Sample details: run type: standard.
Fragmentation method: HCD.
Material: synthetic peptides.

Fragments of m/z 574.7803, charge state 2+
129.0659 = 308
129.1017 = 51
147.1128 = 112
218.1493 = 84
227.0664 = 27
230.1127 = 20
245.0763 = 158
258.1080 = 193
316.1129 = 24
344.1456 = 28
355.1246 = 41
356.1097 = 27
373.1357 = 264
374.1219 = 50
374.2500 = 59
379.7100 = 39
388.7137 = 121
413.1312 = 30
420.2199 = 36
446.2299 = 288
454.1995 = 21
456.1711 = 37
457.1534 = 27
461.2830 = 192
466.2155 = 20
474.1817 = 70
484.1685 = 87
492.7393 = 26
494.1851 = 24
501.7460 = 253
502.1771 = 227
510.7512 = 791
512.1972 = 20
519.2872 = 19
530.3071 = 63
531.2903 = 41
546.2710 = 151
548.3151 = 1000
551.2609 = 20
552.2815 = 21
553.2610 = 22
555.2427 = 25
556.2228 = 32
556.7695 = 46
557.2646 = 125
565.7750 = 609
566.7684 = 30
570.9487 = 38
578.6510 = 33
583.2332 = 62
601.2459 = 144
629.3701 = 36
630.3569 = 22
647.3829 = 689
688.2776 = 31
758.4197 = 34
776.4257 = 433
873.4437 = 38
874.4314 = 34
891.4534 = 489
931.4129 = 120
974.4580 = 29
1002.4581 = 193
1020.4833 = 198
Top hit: GAEDEVSSRAK
Confidence: 99%
Modified residues: none | Formula: C45H77N15O20 | Calculated mass: 1147.5469 Da | Error: -0.8 ppm | Share of listed intensity explained: 88% | Bonds covered: 10 of 10 | Precursor neutral mass: 1147.546 Da
Peaks accounted for:
129.0659 = 308 b2
129.1017 = 51 y1-H2O
147.1128 = 112 y1
218.1493 = 84 y2
227.0664 = 27 int ED-H2O
230.1127 = 20 a3
245.0763 = 158 int ED
258.1080 = 193 b3
316.1129 = 24 int AED
344.1456 = 28 int DEV
355.1246 = 41 b4-H2O
356.1097 = 27 int EDE-H2O
373.1357 = 264 b4
374.1219 = 50 int EDE
374.2500 = 59 y3
379.7100 = 39 y7-H2O^2
388.7137 = 121 y7^2
413.1312 = 30 ?
420.2199 = 36 ?
446.2299 = 288 y8^2
454.1995 = 21 ?
456.1711 = 37 ?
457.1534 = 27 ?
461.2830 = 192 y4
466.2155 = 20 ?
474.1817 = 70 a5
484.1685 = 87 b5-H2O
492.7393 = 26 ?
494.1851 = 24 ?
501.7460 = 253 y9-H2O^2
502.1771 = 227 b5
510.7512 = 791 y9^2
512.1972 = 20 ?
519.2872 = 19 ?
530.3071 = 63 y5-H2O
531.2903 = 41 y5-NH3
546.2710 = 151 y10^2
548.3151 = 1000 y5
551.2609 = 20 ?
552.2815 = 21 ?
553.2610 = 22 ?
555.2427 = 25 ?
556.2228 = 32 ?
556.7695 = 46 ?
557.2646 = 125 ?
565.7750 = 609 precursor-H2O^2
566.7684 = 30 ?
570.9487 = 38 ?
578.6510 = 33 ?
583.2332 = 62 b6-H2O
601.2459 = 144 b6
629.3701 = 36 y6-H2O
630.3569 = 22 y6-NH3
647.3829 = 689 y6
688.2776 = 31 b7
758.4197 = 34 y7-H2O
776.4257 = 433 y7
873.4437 = 38 y8-H2O
874.4314 = 34 y8-NH3
891.4534 = 489 y8
931.4129 = 120 b9
974.4580 = 29 ?
1002.4581 = 193 ?
1020.4833 = 198 ?